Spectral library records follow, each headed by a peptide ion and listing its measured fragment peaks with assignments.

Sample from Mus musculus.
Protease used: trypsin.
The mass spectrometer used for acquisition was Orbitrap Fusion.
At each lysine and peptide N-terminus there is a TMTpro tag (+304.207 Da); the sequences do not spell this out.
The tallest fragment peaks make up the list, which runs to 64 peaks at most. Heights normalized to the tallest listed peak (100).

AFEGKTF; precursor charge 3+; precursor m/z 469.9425
1. 111.490 | 2
2. 118.504 | 3
3. 120.081 | 100 (immonium F)
4. 121.487 | 3
5. 135.510 | 3
6. 145.857 | 3
7. 149.084 | 4
8. 149.125 | 4
9. 149.134 | 3
10. 149.144 | 3
11. 149.148 | 5
12. 149.152 | 6
13. 149.157 | 7
14. 149.162 | 5
15. 149.166 | 11
16. 149.171 | 13
17. 149.176 | 9
18. 149.186 | 38
19. 149.191 | 14
20. 149.195 | 13
21. 149.200 | 12
22. 149.205 | 5
23. 149.209 | 9
24. 149.219 | 4
25. 149.232 | 5
26. 149.237 | 3
27. 149.241 | 5
28. 149.246 | 4
29. 149.264 | 3
30. 149.814 | 3
31. 166.087 | 50 (y1)
32. 169.061 | 4
33. 173.150 | 4
34. 178.007 | 4
35. 181.544 | 21
36. 191.472 | 3
37. 194.648 | 5
38. 221.129 | 4
39. 221.588 | 3
40. 227.686 | 4
41. 228.179 | 4
42. 230.171 | 8
43. 249.124 | 5 (y2-H2O)
44. 267.135 | 25 (y2)
45. 277.119 | 6 (internal FE)
46. 301.284 | 4
47. 305.216 | 47 (cleaved tag)
48. 309.495 | 4
49. 348.258 | 17 (a1)
50. 354.676 | 4
51. 376.253 | 72 (b1)
52. 388.290 | 27
53. 490.333 | 17 (internal GK)
54. 495.327 | 10 (a2)
55. 519.800 | 4
56. 523.322 | 50 (b2)
57. 557.352 | 10
58. 571.349 | 14 (b5++)
59. 573.371 | 5
60. 642.180 | 5
61. 652.365 | 12 (b3)
62. 709.386 | 9 (b4)
63. 726.414 | 8
64. 1387.663 | 4
Confidence: 99%

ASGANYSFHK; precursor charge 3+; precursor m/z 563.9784
1. 110.071 | 37 (immonium H)
2. 120.081 | 26 (immonium F)
3. 136.076 | 56 (immonium Y)
4. 138.414 | 7
5. 140.090 | 8
6. 151.127 | 6
7. 151.949 | 7
8. 152.841 | 7
9. 157.214 | 7
10. 158.759 | 7
11. 166.103 | 8
12. 173.470 | 7
13. 174.116 | 8
14. 178.452 | 7
15. 181.544 | 100
16. 194.761 | 11
17. 197.847 | 8
18. 220.254 | 10
19. 222.600 | 9
20. 230.171 | 11
21. 265.706 | 10
22. 278.855 | 8
23. 294.694 | 45 (y2++)
24. 295.068 | 10
25. 305.215 | 31 (cleaved tag)
26. 320.125 | 9
27. 339.810 | 8
28. 348.850 | 9
29. 376.253 | 11 (b1)
30. 388.290 | 11
31. 451.321 | 76 (y1)
32. 520.307 | 39 (b3)
33. 588.380 | 33 (y2)
34. 591.344 | 29 (b4)
35. 600.730 | 9
36. 705.387 | 75 (b5)
37. 735.452 | 11 (y3)
38. 753.500 | 9
39. 764.588 | 10
40. 801.802 | 10
41. 868.451 | 10 (b6)
42. 910.577 | 11
43. 972.248 | 10
44. 1579.949 | 11
Confidence: 99%

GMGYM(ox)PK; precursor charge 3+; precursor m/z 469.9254
1. 119.050 | 2
2. 120.081 | 1
3. 136.076 | 73 (immonium Y)
4. 138.092 | 1
5. 178.167 | 1
6. 181.098 | 1
7. 193.098 | 4
8. 230.082 | 2
9. 230.171 | 8
10. 232.178 | 2
11. 233.181 | 2
12. 244.166 | 1
13. 263.158 | 2
14. 264.166 | 1
15. 264.668 | 2
16. 270.286 | 1
17. 274.691 | 9 (y2++)
18. 275.653 | 1
19. 277.174 | 2
20. 277.676 | 3
21. 279.683 | 1
22. 305.216 | 12 (cleaved tag)
23. 305.685 | 1
24. 307.204 | 1
25. 316.210 | 6
26. 319.211 | 1
27. 319.700 | 1
28. 320.202 | 5
29. 343.186 | 1
30. 348.221 | 4
31. 362.237 | 16 (b1)
32. 388.289 | 7
33. 421.045 | 1
34. 433.232 | 2
35. 450.318 | 2
36. 451.322 | 30 (y1)
37. 456.236 | 1
38. 461.306 | 2
39. 465.283 | 6 (a2)
40. 492.273 | 1
41. 493.250 | 1
42. 493.278 | 23 (b2)
43. 506.308 | 1
44. 522.305 | 5 (a3)
45. 547.373 | 2
46. 548.375 | 54 (y2)
47. 549.297 | 4
48. 550.300 | 100 (b3)
49. 569.089 | 1
50. 591.289 | 1
51. 631.414 | 1 (y3-CH4SO)
52. 665.411 | 2
53. 684.366 | 3
54. 685.368 | 42 (a4)
55. 712.360 | 1
56. 713.363 | 41 (b4)
57. 768.478 | 2
58. 1278.845 | 1
Confidence: 99%